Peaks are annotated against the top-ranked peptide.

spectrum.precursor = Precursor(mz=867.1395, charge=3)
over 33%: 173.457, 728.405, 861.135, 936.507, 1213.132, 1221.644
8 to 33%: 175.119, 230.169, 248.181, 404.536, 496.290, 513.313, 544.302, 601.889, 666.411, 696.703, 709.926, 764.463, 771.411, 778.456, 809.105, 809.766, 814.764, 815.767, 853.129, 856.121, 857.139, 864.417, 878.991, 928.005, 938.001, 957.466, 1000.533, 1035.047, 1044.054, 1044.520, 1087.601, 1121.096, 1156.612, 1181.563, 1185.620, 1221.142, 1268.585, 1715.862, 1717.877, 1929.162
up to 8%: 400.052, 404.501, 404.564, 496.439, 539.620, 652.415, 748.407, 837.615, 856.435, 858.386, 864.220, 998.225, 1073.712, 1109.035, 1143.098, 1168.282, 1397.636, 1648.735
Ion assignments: 175.119 -> y1; 230.169 -> tag ion; 496.290 -> y4-17; 513.313 -> y4; 601.889 -> b4^2; 666.411 -> b5^2; 709.926 -> b6^2; 728.405 -> y6; 778.456 -> b7^2; 861.135 -> p-18^3; 878.991 -> b9^2; 936.507 -> b10^2; 957.466 -> y8; 1000.533 -> b11^2; 1035.047 -> b12-18^2; 1044.054 -> b12^2; 1121.096 -> y15^2; 1156.612 -> b14^2; 1181.563 -> y10; 1268.585 -> y11; 1397.636 -> y12
Leading candidate: [TMT6plex]-EK[TMT6plex]K[TMT6plex]EESHSNDQSPQIR (99%)
Mods: a TMT 6/10/11-plex tag on the N-terminus, a TMT 6/10/11-plex tag on K2 and a TMT 6/10/11-plex tag on K3
Elemental formula: C101[13C]12H186N29[15N]3O37
Calculated monoisotopic mass: 2598.3970 Da
Error: -0.1 ppm
Matched intensity: 40%
Taxon: Homo sapiens
Order taken from the database: K2-E4, P13-Q14

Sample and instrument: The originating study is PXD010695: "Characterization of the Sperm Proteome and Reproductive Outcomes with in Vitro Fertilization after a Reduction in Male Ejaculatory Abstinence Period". The sample originates from Homo sapiens. Recorded for this sample: material: sperm from semen; clinical group: normal. Enzyme used for proteolysis: trypsin. Run on Orbitrap Fusion, fragmented with HCD.